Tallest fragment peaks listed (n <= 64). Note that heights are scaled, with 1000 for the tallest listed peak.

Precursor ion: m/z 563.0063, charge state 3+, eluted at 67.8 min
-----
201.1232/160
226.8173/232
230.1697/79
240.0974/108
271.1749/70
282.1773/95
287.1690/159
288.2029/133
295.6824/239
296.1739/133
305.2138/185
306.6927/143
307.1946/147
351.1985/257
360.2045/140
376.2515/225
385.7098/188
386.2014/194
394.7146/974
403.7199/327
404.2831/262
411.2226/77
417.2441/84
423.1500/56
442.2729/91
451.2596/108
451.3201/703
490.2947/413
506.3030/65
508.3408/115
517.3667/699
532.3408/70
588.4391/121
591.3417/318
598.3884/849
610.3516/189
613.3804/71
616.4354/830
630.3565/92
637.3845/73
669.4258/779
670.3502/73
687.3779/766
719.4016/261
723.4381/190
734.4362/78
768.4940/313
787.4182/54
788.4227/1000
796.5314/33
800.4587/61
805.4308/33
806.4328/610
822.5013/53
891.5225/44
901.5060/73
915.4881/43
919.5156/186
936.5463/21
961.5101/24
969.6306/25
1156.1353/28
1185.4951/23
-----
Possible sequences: {"[TMTpro]-ANTQSLVAFK[TMTpro]": "99%"}
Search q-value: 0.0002; Order not shown by the fragments: none
Fragment assignments: 201.12 = internal SL; 305.21 = cleaved tag; 376.25 = b1; 451.32 = y1; 490.29 = b2; 591.34 = b3; 598.39 = y2; 669.43 = y3; 719.40 = b4; 768.49 = y4; 788.42 = b5-18; 806.43 = b5; 891.52 = a6; 901.51 = b6-18; 919.52 = b6

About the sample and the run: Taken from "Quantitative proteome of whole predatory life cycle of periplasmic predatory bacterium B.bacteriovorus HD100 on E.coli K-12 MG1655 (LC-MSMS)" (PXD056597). Sample organism: Bdellovibrio bacteriovorus HD100. Conditions of this sample: strain: HD100 and K-12 MG1655; material: cell pellet; genotype: wild type; medium: Ca/HEPES buffer. Proteolytic enzyme: trypsin. The mass spectrometer was Orbitrap Fusion Lumos.